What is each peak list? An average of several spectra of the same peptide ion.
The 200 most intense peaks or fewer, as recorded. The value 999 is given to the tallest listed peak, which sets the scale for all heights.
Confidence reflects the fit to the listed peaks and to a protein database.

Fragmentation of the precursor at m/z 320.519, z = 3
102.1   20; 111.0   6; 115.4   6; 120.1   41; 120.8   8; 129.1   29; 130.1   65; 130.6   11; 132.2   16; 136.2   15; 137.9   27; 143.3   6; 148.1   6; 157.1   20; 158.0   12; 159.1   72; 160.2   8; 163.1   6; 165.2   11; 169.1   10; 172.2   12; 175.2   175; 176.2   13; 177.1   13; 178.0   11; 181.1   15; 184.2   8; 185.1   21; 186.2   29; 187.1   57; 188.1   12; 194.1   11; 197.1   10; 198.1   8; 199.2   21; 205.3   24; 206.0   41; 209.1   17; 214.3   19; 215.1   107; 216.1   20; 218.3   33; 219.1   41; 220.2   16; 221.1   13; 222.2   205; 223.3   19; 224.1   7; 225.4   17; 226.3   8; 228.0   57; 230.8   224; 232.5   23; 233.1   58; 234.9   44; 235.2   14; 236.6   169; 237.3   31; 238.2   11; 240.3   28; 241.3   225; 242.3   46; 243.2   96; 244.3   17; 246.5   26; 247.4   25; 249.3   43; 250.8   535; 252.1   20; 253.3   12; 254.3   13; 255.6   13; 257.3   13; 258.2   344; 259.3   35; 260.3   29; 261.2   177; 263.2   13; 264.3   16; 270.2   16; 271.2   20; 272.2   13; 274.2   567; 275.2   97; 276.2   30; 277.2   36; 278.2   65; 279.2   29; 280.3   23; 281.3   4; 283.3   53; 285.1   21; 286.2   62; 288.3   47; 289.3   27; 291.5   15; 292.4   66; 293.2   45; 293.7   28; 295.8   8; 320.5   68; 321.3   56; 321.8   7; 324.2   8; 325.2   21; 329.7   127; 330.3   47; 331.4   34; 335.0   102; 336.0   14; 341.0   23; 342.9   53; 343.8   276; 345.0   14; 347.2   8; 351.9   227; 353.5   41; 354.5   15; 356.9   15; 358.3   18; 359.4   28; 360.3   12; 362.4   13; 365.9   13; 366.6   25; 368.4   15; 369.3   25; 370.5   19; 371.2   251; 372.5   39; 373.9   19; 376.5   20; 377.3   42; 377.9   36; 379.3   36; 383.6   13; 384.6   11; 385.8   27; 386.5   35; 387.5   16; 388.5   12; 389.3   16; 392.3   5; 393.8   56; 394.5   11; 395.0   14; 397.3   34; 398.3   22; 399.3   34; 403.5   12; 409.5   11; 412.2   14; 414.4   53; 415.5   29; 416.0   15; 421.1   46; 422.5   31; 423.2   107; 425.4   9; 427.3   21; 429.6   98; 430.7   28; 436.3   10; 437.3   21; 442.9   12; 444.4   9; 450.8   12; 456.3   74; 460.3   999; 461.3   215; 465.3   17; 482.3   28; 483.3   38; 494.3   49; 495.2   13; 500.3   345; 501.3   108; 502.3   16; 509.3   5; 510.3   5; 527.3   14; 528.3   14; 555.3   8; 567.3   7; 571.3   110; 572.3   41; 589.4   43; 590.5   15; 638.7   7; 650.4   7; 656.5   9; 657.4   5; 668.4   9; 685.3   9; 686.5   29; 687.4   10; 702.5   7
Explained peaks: {"175.2": "y1 +R", "274.2": "y2 +V", "460.3": "y3 +W", "230.8": "y3(2+)", "589.4": "y4 +E", "351.9": "y5(2+) +I", "429.6": "y6(2+) +R", "258.2": "b2 +TR", "371.2": "b3 +I", "500.3": "b4 +E", "250.8": "b4(2+)", "343.8": "b5(2+) +W", "571.3": "y4-H2O", "159.1": "imm. W", "461.3": "y3 iso1", "501.3": "b4 iso1", "590.5": "y4 iso1"}
Putative IDs:
#1 TRIEWVR 99%
Monoisotopic mass: 958.5348 Da; Backbone bonds with an ion: 6 of 6; Protein: Transcription-repair-coupling factor (mfd, P30958); Location: 1130-1136

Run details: Taxonomy: Escherichia coli. The method of fragmentation was CID. MS2 resolution: low (0.5 m/z tolerance).